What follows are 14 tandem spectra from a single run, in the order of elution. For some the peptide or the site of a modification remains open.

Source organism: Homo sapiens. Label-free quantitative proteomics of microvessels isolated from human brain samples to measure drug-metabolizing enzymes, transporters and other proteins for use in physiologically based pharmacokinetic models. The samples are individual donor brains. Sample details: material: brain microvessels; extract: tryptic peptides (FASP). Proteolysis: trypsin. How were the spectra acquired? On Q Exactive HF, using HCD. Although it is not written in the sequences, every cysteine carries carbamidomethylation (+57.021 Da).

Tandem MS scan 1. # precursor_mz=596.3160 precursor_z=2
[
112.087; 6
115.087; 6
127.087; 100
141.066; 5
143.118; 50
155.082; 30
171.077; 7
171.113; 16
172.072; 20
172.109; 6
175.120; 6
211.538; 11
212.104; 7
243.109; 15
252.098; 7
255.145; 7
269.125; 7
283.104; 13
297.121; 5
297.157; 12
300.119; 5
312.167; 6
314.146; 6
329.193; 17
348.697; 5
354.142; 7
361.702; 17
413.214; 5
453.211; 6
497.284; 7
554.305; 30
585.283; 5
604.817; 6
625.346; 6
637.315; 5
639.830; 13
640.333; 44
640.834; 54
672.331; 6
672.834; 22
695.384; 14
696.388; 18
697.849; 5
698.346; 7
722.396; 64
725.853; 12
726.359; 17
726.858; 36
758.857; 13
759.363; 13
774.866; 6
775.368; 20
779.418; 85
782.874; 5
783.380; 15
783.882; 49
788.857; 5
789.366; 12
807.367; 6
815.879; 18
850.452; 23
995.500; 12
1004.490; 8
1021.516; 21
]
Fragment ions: y1 at 175.120, y3 at 329.193, y5 at 497.284, y6 at 554.305, y7 at 625.346, y8 at 722.396, y8 2+ at 361.702, y9 at 779.418, y10 at 850.452, y12 at 1021.516, b2 at 171.113, b5 at 413.214, y2-NH3 at 255.145, y3-NH3 at 312.167, y12-NH3 at 1004.490, b6-NH3 at 453.211, b10-NH3 at 775.368, a2 at 143.118, internal-GNA at 243.109, internal-AGPA at 297.157, immonium R-NH3 at 112.087
Interpretation: AVGNAGPAGPAGPR [99%]
Source protein: Collagen alpha-2(I) chain (COL1A2, P08123)

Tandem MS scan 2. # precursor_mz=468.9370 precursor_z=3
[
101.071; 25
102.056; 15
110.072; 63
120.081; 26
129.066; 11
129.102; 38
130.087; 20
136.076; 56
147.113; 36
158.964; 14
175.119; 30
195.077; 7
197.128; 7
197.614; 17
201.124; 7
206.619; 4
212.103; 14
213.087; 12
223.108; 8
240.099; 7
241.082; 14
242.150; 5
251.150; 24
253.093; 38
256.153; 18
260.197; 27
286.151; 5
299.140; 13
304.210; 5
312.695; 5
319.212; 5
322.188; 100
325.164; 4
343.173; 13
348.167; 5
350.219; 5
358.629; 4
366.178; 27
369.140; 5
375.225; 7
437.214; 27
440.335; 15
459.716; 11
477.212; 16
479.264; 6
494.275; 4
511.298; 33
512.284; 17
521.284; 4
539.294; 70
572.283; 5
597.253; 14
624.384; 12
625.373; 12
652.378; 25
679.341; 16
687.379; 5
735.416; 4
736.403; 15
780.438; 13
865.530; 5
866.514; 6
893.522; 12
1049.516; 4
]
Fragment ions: y1 at 147.113, y2 at 260.197, y3 at 375.225, y4 at 512.284, y5 at 625.373, y7 at 866.514, b2 at 286.151, b3 at 343.173, b5 at 539.294, b6 at 652.378, b7 at 780.438, b8 at 893.522, y1-H2O at 129.102, y1-NH3 at 130.087, y4-H2O at 494.275, y6-H2O at 735.416, y6-NH3 at 736.403, b3-H2O at 325.164, b4-NH3 2+ at 212.103, b5-H2O at 521.284, a1 at 102.056, a5 at 511.298, a6 at 624.384, a8 at 865.530, internal-LHD at 366.178, internal-LHDL at 479.264, immonium Q at 101.071, immonium H at 110.072
Interpretation: ERGPVLQLHDLK [99%]
Source protein: Cell surface glycoprotein MUC18 (MCAM, P43121)

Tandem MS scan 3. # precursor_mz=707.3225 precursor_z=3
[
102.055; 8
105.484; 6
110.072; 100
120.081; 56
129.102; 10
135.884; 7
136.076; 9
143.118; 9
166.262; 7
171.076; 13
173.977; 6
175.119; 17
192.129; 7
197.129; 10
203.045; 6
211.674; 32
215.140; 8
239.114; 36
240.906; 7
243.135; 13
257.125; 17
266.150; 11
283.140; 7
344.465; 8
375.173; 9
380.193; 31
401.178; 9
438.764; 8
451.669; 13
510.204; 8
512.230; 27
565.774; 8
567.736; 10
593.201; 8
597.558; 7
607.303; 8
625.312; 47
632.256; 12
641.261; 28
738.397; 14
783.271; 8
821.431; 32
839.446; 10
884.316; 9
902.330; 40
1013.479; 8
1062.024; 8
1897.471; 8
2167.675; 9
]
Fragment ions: y2 at 257.125, y4 at 401.178, y8 at 902.330, y8 2+ at 451.669, y12 2+ at 641.261, b2 at 239.114, b4 at 512.230, b5 at 625.312, b6 at 738.397, b7 at 839.446, y1-H2O at 102.055, y8-H2O at 884.316, y12-H2O 2+ at 632.256, b5-H2O at 607.303, b7-H2O at 821.431, internal-IT-H2O at 197.129, internal-IT at 215.140, internal-PPA at 266.150, internal-PAN at 283.140, internal-TCI at 375.173, internal-PPAN at 380.193, immonium H at 110.072
Interpretation: HTCILITPPANPCEDGSHT [90%]
Source protein: Nidogen-2 (NID2, Q14112)

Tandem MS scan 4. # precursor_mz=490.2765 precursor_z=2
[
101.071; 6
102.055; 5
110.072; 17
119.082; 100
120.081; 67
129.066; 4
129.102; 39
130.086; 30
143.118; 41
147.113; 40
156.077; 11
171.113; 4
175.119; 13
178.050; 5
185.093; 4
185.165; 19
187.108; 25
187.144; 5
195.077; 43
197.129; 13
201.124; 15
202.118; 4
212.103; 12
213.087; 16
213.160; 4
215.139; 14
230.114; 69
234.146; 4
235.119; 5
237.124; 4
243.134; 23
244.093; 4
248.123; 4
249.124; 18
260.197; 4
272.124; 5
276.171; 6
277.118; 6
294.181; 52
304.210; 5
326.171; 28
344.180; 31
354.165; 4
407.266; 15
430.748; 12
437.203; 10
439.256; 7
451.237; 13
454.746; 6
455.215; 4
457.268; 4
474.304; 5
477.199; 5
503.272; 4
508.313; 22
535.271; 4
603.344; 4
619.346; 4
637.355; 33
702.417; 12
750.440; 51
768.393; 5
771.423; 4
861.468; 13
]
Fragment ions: y1 at 147.113, y2 at 294.181, y3 at 407.266, y4 at 508.313, y5 at 637.355, y6 at 750.440, b2 at 230.114, y1-H2O at 129.102, y1-NH3 at 130.086, y2-H2O at 276.171, y5-H2O at 619.346, y7-NH3 at 861.468, y7-H2O 2+ at 430.748, b2-H2O at 212.103, b2-NH3 at 213.087, b3-NH3 at 326.171, b4-NH3 at 455.215, a2 at 202.118, internal-TL-CO at 187.144, internal-TL-H2O at 197.129, internal-TL at 215.139, internal-IE at 243.134, internal-IET at 344.180, internal-IETL at 457.268, immonium Q at 101.071, immonium E at 102.055, immonium F at 120.081
Interpretation: TQIETLFK [99%]
Source protein: Creatine kinase B-type (CKB, P12277)

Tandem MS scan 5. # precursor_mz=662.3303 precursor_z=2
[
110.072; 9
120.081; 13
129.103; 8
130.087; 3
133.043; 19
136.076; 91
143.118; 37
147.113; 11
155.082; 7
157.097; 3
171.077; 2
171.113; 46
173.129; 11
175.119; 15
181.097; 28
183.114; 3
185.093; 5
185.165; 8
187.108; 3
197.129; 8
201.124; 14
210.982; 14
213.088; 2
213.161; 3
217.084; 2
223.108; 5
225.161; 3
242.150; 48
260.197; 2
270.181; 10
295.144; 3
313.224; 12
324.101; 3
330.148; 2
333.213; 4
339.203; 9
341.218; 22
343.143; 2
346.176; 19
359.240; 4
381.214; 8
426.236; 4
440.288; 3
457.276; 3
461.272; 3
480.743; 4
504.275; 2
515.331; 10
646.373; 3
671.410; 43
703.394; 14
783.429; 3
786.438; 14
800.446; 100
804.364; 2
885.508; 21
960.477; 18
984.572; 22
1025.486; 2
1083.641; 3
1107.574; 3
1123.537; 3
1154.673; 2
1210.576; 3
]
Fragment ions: y1 at 175.119, y3 at 359.240, y5 at 515.331, y6 at 646.373, y7 at 703.394, y8 at 800.446, y9 at 960.477, y9 2+ at 480.743, y10 at 1123.537, y11 at 1210.576, b2 at 201.124, b2-H2O at 183.114, b3-H2O at 346.176, a2 at 173.129, internal-GVAL at 341.218, internal-PGMG at 343.143, immonium C(cam) at 133.043, immonium Y at 136.076
Interpretation: LSYCPGMGVALR [99%]

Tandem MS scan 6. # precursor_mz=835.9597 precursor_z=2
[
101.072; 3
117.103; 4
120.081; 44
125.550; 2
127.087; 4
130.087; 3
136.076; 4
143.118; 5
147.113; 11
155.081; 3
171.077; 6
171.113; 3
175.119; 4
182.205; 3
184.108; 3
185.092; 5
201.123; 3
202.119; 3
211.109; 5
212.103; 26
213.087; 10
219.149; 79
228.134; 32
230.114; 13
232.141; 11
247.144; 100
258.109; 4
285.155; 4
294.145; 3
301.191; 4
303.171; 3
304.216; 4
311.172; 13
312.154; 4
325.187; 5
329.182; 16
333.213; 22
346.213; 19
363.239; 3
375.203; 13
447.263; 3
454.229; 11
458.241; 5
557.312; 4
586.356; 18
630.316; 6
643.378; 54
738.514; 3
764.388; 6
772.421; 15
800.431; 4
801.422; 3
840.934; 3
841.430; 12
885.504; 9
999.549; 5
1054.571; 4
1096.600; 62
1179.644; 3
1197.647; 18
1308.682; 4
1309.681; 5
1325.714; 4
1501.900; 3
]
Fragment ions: y1 at 147.113, y3 at 333.213, y6 at 586.356, y7 at 643.378, y8 at 772.421, y9 at 885.504, y10 at 999.549, y11 at 1096.600, y12 at 1197.647, y13 at 1325.714, b2 at 247.144, b3 at 346.213, y1-NH3 at 130.087, y12-H2O at 1179.644, y13-NH3 at 1308.682, b5-H2O at 557.312, a2 at 219.149, internal-GP-CO at 127.087, internal-GP at 155.081, internal-PN-CO at 184.108, internal-QT-CO at 202.119, internal-PN at 212.103, internal-VQ at 228.134, internal-QT at 230.114, internal-GPGV at 311.172, internal-PNL at 325.187, internal-VQT at 329.182, internal-FVQ at 375.203, internal-PNLE at 454.229, immonium Q at 101.072, immonium F at 120.081, y13-NH3 M+1 at 1309.681
Interpretation: VFVQTPNLEGPGVSVK [99%]
Source protein: Collagen alpha-1(XII) chain (COL12A1, Q99715)

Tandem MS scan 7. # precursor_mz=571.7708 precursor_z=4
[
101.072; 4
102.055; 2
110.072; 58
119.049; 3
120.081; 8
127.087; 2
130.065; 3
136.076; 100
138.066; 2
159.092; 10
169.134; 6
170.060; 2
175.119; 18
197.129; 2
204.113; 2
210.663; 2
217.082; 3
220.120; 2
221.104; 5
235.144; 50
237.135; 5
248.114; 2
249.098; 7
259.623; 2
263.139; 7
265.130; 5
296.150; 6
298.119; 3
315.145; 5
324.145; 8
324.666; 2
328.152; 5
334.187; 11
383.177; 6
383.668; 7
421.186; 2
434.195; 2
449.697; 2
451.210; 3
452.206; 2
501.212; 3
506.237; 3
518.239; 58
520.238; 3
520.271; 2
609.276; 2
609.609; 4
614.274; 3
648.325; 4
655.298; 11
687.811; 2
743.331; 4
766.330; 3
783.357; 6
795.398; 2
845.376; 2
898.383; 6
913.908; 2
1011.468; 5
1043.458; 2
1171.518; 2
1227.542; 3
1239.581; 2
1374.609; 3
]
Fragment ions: y1 at 175.119, y3 at 421.186, y4 at 518.239, y4 2+ at 259.623, y5 at 655.298, y5 2+ at 328.152, y6 at 783.357, y7 at 898.383, y7 2+ at 449.697, y8 at 1011.468, y8 2+ at 506.237, y10 at 1227.542, y10 2+ at 614.274, y11 at 1374.609, y11 2+ at 687.811, y14 3+ at 609.276, b2 at 263.139, y4-NH3 at 501.212, y6-NH3 at 766.330, y6-H2O 2+ at 383.177, y6-NH3 2+ at 383.668, y12-NH3 2+ at 743.331, a2 at 235.144, internal-PV-CO at 169.134, internal-PV at 197.129, internal-SE at 217.082, internal-VH at 237.135, internal-HW-CO at 296.150, internal-WQ at 315.145, internal-HW at 324.145, internal-PVH at 334.187, internal-HWQ at 452.206, internal-PVHWQ at 648.325, internal-PVHWQF at 795.398, immonium Q at 101.072, immonium E at 102.055, immonium H at 110.072, immonium F at 120.081, immonium Y at 136.076, immonium W at 159.092, y14 3+ M+1 at 609.609
Interpretation: VYPVHWQFSELDQHPMDR [99%]
Source protein: SPARC-like protein 1 (SPARCL1, Q14515)

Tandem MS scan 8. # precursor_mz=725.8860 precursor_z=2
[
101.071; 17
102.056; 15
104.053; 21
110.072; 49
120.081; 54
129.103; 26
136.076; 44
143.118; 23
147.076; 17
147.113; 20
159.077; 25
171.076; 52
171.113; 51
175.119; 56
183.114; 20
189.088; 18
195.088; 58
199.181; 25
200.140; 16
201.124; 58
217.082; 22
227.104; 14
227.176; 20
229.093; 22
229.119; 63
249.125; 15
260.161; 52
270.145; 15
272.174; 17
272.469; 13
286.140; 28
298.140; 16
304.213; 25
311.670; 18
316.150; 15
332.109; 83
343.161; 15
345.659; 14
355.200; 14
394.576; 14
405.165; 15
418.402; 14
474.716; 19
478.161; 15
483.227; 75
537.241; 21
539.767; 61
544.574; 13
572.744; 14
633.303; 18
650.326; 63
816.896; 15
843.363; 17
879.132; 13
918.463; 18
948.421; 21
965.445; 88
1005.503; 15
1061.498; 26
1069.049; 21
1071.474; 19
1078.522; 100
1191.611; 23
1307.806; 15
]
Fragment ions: y2 at 147.076, y3 at 260.161, b2 at 195.088, b5 at 537.241, b6 at 650.326, b9 at 965.445, b9 2+ at 483.227, b10 at 1078.522, b10 2+ at 539.767, b11 at 1191.611, b6-NH3 at 633.303, b9-NH3 at 948.421, b9-NH3 2+ at 474.716, b10-NH3 at 1061.498, internal-LDN at 343.161, immonium H at 110.072
Interpretation: GHLDNISNNLLIGA [99%]
Source protein: Aconitate hydratase, mitochondrial (ACO2, Q99798)

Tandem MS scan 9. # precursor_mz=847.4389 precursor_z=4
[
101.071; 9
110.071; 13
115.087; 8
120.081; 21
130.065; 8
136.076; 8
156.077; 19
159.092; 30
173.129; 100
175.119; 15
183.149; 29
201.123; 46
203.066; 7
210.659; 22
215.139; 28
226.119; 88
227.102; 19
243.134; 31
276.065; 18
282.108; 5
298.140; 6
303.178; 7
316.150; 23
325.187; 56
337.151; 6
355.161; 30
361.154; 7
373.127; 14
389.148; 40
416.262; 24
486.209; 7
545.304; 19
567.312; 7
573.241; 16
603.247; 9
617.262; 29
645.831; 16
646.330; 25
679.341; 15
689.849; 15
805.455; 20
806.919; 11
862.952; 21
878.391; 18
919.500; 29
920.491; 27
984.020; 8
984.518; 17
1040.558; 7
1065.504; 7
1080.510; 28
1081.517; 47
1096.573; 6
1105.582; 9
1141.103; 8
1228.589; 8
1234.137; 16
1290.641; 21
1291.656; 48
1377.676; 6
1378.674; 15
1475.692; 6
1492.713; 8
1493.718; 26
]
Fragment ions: y1 at 156.077, y3 at 373.127, y4 at 486.209, y5 at 573.241, y8 at 878.391, y12 at 1228.589, y16 2+ at 862.952, y17 2+ at 919.500, y18 2+ at 984.020, y19 2+ at 1040.558, b2 at 243.134, b5 at 567.312, y20-NH3 2+ at 1096.573, a2 at 215.139, immonium Q at 101.071, immonium H at 110.071, immonium W at 159.092, y18 2+ M+1 at 984.518
Interpretation: LEPQVPEQWAELELIVQRPGPVPAHSLCGH [90%]
Source protein: Laminin subunit beta-2 (LAMB2, P55268)

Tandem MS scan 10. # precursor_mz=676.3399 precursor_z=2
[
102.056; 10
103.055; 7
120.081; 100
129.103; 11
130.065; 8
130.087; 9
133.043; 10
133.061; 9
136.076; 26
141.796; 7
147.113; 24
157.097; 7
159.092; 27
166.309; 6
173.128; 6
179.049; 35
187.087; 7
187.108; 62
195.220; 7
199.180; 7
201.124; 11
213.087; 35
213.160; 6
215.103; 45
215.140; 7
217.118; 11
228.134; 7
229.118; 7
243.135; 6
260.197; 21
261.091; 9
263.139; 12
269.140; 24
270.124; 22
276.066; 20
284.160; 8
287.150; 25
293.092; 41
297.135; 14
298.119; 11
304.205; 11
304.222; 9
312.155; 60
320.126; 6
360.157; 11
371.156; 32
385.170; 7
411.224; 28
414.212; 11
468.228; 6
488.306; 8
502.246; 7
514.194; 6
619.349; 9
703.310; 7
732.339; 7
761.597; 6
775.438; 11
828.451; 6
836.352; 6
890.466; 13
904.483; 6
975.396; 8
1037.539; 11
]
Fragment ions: y1 at 147.113, y2 at 260.197, y4 at 488.306, y5 at 619.349, y7 at 775.438, y8 at 890.466, y9 at 1037.539, y1-H2O at 129.103, y1-NH3 at 130.087, b2-H2O at 297.135, b2-NH3 at 298.119, b8-H2O at 975.396, a2 at 287.150, internal-FDG at 320.126, internal-VME at 360.157, immonium E at 102.056, immonium F at 120.081, immonium W at 159.092
Interpretation: QWFDGVMEVLK [99%]

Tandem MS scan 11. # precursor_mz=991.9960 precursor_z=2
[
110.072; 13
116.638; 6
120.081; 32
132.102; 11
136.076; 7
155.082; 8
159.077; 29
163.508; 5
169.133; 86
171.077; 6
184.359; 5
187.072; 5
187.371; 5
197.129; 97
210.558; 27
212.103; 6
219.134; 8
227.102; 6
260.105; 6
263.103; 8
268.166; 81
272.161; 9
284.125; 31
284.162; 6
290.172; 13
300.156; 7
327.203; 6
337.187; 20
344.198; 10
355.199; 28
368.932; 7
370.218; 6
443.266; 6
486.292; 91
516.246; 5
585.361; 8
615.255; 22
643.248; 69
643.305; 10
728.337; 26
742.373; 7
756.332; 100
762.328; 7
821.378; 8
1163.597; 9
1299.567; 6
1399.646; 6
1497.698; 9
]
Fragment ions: y1 at 132.102, y2 at 219.134, y3 at 290.172, y5 at 486.292, y6 at 585.361, b5 at 643.248, b6 at 756.332, b11 at 1299.567, b13 at 1497.698, y3-H2O at 272.161, a5 at 615.255, a6 at 728.337, internal-PVA at 268.166, internal-PFV at 344.198, internal-PVAS at 355.199, internal-PFVV at 443.266, internal-PDSPFV at 643.305, immonium H at 110.072, immonium F at 120.081
Interpretation: FNDEHIPDSPFVVPVASL [90%]
Source protein: Filamin-C (FLNC, Q14315)

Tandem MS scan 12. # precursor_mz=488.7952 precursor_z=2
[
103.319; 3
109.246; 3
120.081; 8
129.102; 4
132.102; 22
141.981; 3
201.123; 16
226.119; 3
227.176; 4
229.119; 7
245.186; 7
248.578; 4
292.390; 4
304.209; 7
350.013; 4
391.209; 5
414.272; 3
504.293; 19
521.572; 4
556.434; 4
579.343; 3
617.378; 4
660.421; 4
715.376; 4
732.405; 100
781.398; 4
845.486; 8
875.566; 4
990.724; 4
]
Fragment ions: y1 at 132.102, y2 at 245.186, b3 at 391.209, b4 at 504.293, b5 at 617.378, b6 at 732.405, b7 at 845.486, y2-H2O at 227.176, b6-NH3 at 715.376, internal-LD-CO at 201.123, internal-LD at 229.119, immonium F at 120.081
Interpretation: RSFLLDLL [50%]; RSFLLDIL [50%]
The I/L forms fit the peaks equally well.

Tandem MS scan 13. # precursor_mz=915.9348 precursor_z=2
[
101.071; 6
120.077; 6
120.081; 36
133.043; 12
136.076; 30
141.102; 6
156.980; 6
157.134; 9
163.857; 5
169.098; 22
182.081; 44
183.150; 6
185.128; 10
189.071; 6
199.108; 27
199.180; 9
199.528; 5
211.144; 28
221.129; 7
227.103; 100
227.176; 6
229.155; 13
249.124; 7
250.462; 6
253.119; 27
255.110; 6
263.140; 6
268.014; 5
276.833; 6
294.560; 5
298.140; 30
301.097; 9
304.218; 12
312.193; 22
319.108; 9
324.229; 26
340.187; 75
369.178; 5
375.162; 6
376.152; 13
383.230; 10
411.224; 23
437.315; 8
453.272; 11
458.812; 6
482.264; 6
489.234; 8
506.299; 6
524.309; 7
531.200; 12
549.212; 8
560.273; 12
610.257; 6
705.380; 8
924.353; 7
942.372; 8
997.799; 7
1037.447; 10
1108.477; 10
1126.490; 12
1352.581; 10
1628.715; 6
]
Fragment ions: y1 at 182.081, y2 at 253.119, y6 at 705.380, b2 at 249.124, b8 at 942.372, b10 at 1126.490, b12 at 1352.581, b5-H2O at 549.212, b8-H2O at 924.353, b9-H2O at 1037.447, b10-H2O at 1108.477, a2 at 221.129, internal-APE at 298.140, internal-CGT-H2O at 301.097, internal-CGT at 319.108, internal-PEI at 340.187, internal-PDY at 376.152, internal-IAPE at 411.224, internal-PEII at 453.272, internal-PDYI at 489.234, internal-PEIIA at 524.309, internal-PDYIA at 560.273, immonium F at 120.081, immonium C(cam) at 133.043, immonium Y at 136.076
Interpretation: TFCGTPDYIAPEIIAY [90%]

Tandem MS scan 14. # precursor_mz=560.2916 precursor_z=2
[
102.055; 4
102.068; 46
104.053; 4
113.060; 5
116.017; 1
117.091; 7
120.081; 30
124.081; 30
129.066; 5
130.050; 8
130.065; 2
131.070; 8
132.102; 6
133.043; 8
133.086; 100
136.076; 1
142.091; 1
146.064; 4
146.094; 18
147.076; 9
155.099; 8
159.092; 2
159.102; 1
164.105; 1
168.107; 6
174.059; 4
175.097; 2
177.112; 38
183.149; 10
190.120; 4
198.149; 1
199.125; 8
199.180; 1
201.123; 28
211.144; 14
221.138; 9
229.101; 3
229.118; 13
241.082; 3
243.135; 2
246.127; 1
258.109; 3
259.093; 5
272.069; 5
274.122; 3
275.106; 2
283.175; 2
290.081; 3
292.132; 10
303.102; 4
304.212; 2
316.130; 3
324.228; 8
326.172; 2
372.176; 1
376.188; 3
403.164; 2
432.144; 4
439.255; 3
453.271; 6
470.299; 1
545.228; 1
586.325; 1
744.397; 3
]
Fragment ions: y1 at 132.102, y2 at 292.132, y6 at 744.397, b2 at 229.118, b3 at 376.188, b5 at 586.325, y2-H2O at 274.122, y3-H2O at 403.164, a2 at 201.123, immonium E at 102.055, immonium F at 120.081, immonium C(cam) at 133.043
Interpretation: DLFPLLECL [65%]